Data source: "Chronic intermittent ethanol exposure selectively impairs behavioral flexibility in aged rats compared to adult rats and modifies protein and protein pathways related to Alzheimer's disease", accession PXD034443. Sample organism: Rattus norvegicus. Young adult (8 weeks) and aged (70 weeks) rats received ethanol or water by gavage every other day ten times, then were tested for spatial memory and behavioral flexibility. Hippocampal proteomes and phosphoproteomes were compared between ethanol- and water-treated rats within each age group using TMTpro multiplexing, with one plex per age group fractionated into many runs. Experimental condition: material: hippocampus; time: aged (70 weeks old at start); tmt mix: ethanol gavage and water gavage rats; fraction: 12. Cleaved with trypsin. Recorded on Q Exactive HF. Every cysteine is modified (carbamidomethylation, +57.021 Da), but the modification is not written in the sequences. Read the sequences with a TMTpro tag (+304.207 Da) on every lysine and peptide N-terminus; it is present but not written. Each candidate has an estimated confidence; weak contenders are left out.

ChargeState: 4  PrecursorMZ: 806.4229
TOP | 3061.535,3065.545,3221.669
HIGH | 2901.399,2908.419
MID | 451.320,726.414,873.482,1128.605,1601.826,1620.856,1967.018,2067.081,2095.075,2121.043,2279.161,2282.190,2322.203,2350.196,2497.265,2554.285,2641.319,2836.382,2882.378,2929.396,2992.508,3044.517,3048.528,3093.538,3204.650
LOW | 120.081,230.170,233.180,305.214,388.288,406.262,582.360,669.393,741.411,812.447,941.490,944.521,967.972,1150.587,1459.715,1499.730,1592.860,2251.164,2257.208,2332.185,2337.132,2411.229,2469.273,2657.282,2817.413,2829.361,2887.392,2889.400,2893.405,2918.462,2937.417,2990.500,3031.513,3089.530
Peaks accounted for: none
Ranked matches: not identified
Precursor neutral mass: 3221.662 Da